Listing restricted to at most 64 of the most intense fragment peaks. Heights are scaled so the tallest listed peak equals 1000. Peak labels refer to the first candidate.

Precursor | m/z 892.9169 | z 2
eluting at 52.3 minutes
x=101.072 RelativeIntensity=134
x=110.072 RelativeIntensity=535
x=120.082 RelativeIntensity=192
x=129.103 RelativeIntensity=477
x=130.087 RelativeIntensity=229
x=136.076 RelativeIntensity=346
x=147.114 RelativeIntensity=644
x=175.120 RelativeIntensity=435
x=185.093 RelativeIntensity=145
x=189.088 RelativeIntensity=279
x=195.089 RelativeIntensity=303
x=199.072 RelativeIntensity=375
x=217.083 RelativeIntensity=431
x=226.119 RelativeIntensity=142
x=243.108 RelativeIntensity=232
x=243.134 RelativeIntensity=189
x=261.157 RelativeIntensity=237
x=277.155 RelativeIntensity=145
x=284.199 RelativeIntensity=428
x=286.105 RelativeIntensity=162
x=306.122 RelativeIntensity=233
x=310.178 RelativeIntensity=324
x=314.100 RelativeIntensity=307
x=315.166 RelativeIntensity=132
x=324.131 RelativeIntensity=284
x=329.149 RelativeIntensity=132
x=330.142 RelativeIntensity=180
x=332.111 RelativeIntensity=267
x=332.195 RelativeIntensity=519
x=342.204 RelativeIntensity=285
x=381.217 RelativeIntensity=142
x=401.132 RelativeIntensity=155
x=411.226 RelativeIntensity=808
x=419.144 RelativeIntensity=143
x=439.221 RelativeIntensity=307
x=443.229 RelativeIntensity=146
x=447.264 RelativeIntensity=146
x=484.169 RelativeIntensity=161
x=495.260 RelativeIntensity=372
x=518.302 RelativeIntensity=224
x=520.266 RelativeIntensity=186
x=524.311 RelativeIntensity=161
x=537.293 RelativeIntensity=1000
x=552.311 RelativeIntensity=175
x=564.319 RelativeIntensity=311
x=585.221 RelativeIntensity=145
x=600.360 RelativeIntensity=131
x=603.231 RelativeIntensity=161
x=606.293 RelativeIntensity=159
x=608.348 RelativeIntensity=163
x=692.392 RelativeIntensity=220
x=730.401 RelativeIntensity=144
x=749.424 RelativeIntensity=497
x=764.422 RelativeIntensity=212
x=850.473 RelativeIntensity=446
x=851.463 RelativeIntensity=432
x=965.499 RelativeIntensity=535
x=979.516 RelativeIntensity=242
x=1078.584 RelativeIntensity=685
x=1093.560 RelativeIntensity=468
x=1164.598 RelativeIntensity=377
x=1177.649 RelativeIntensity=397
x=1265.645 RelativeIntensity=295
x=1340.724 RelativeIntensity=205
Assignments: {"147.114": "y1", "310.178": "y2", "411.226": "y3", "524.311": "y4", "749.424": "y7", "850.473": "y8", "979.516": "y9", "1093.560": "y10", "1164.598": "y11", "1265.645": "y12", "217.083": "b2", "332.111": "b3", "419.144": "b4", "129.103": "y1-H2O", "130.087": "y1-NH3", "199.072": "b2-H2O", "314.100": "b3-H2O", "401.132": "b4-H2O", "603.231": "b6-H2O", "189.088": "a2", "226.119": "int GPA", "136.076": "imm(Y)"}
Call: DTDSTTANETGPAITYK
ID confidence: 0.99
Next best: none
Modifications: none | Elemental formula: C74H117N19O32 | Calculated mass: 1783.8112 Da | Precursor error: +4.5 ppm | Intensity explained: 40% | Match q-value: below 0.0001 | Protein: PhoD-like phosphatase domain-containing protein (FOB64_006970, A0A8H6BTS5) | Taxon: Candida albicans | Measured neutral mass: 1783.819 Da | Residues the ladder does not order: D1-T2, G11-A13
Likely also present: LSNQYVINSGAVPHQR (2+, m/z 891.97): y1 175.120, b3 315.166, b4 443.229, y4 537.293, b5 606.293, y7 764.422, y9 965.499, y10 1078.584, y11 1177.649, y12 1340.724

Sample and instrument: Taxon: Candida albicans. Cleavage enzyme: trypsin. Fragmentation by HCD; spectra measured on LTQ Orbitrap Elite.